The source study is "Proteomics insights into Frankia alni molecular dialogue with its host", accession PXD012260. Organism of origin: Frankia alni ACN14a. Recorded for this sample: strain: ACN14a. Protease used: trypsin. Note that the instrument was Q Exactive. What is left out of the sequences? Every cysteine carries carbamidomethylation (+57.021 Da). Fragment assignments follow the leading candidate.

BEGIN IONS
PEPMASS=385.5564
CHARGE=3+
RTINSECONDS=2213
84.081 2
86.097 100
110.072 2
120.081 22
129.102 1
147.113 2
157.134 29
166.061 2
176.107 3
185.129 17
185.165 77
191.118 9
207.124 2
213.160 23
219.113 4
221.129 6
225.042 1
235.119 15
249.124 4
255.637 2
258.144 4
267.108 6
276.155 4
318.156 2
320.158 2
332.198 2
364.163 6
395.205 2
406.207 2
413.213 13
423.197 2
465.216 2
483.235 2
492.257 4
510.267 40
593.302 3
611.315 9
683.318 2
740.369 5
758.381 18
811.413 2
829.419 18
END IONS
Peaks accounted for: Imm-K-NH3 = 84.081, Imm-L/I = 86.097, Imm-H = 110.072, Imm-F = 120.081, y1-H2O = 129.102, y1 = 147.113, internal LA-CO = 157.134, internal LA = 185.129, a2 = 185.165, internal AF-CO = 191.118, internal PH-CO = 207.124, b2 = 213.160, internal AF = 219.113, internal FT-CO = 221.129, internal PH = 235.119, internal FT = 249.124, y4++ = 255.637, y2-H2O = 258.144, internal HE = 267.108, y2 = 276.155, internal AFT = 320.158, internal LAF = 332.198, internal PHE = 364.163, y3-H2O = 395.205, y7-H2O++ = 406.207, y3 = 413.213, internal FTPH = 483.235, y4-H2O = 492.257, y4 = 510.267, y5-H2O = 593.302, y5 = 611.315, y6-H2O = 740.369, y6 = 758.381, y7-H2O = 811.413, y7 = 829.419
Interpretation: LVLAFTPHEK 99%
PTMs: none; Monoisotopic mass: 1153.6495 Da; Error: -1.9 ppm; From protein: Protein-L-isoaspartate O-methyltransferase (FRAAL2702, Q0RMA4); Protein positions: 404-413; Organism: Frankia alni; Observed mass: 1153.647 Da; Residues the ladder does not order: L1-V2